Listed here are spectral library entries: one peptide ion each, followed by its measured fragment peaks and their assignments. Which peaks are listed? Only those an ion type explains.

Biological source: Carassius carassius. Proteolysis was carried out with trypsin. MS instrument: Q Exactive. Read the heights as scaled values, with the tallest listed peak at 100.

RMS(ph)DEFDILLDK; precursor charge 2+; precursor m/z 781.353
    244.128|4 [y2-18]
    262.139|19 [y2]
    288.148|5 [b2]
    357.169|5 [b3-98]
    375.224|13 [y3]
    472.197|4 [b4-98]
    488.307|9 [y4]
    570.172|6 [b4]
    601.389|10 [y5]
    699.214|3 [b5]
    846.298|2 [b6]
    863.332|31 [b7-98]
    863.487|4 [y7]
    961.315|31 [b7]
    976.416|21 [b8-98]
    1074.399|12 [b8]
    1089.503|24 [b9-98]
    1107.541|3 [y9]
    1187.469|14 [b9]
    1202.590|12 [b10-98]
    1300.567|6 [b10]
    1317.613|8 [b11-98]
    1561.693|100 [precursor]
Estimated confidence: high, 99%

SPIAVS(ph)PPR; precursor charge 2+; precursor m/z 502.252
    157.097|18 [a2]
    183.149|10 [internal PI-28]
    185.092|22 [b2]
    211.144|8 [internal PI]
    298.175|7 [b3]
    369.219|49 [b4]
    536.230|8 [y4]
    537.313|34 [b6-98]
    608.350|100 [y6-98]
    706.322|44 [y6]
    721.432|57 [y7-98]
    819.404|12 [y7]
Estimated confidence: high, 99%

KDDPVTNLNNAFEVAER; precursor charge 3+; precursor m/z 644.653
    158.092|2 [y1-17]
    171.113|2 [internal VA]
    175.119|15 [y1]
    183.112|2 [internal VT-18]
    201.122|2 [internal VT]
    228.134|3 [internal NL]
    277.119|3 [internal FE]
    304.161|4 [y2]
    359.157|16 [b3]
    375.199|11 [y3]
    474.267|39 [y4]
    555.275|6 [b5]
    585.302|10 [y5-18]
    603.310|55 [y5]
    750.375|100 [y6]
    753.340|11 [b7-17]
    770.372|11 [b7]
    821.417|22 [y7]
    883.451|5 [b8]
    935.464|15 [y8]
Estimated confidence: high, 99%